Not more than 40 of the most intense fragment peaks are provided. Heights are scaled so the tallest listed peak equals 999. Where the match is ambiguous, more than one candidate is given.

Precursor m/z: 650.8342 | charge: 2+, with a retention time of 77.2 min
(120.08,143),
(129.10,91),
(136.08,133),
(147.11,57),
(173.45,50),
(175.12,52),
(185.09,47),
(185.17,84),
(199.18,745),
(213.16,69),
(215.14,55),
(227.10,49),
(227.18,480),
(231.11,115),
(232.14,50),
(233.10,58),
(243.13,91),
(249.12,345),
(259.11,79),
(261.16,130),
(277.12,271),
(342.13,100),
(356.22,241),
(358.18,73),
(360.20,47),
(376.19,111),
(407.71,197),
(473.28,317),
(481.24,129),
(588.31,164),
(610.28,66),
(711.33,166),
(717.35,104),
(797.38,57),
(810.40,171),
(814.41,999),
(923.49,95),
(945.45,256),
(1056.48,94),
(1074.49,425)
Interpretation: LIEMPEDLQGR [secure, 99%]
Modified residues: none | Chemical formula: C55H93N15O19S | Share of listed intensity explained: 65% | Backbone bonds with an ion: 9 of 10 | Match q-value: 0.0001 | Protein: ADP-L-glycero-D-manno-heptose-6-epimerase (hldD, Q8RIA5) | Measured neutral mass: 1299.654 Da
Fragment ions:
175.12  y1
232.14  y2
360.20  y3
473.28  y4
588.31  y5
717.35  y6
814.41  y7
407.71  y7(2+)
945.45  y8
1074.49  y9
227.18  b2
356.22  b3
797.38  y7-17
1056.48  y9-18
199.18  a2
215.14  internal IE-28
227.10  internal PE
243.13  internal IE
342.13  internal PED
Probable second peptide in the scan: EFVIVTEGYNK/2 at m/z 649.84, with y1 147.11, y2 261.16, b2 277.12, b3 376.19, y4 481.24, y5 610.28, y6 711.33, y7 810.40, y8 923.49

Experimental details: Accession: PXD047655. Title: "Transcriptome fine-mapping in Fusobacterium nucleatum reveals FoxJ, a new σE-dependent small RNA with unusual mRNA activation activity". The sample was obtained from Fusobacterium nucleatum subsp. nucleatum ATCC 23726. Conditions of this sample: strain: ATCC 23726; material: cells; genome: NZ_CP028109.1. The protease used was trypsin. The measurements used Orbitrap Fusion as the mass spectrometer and HCD for fragmentation.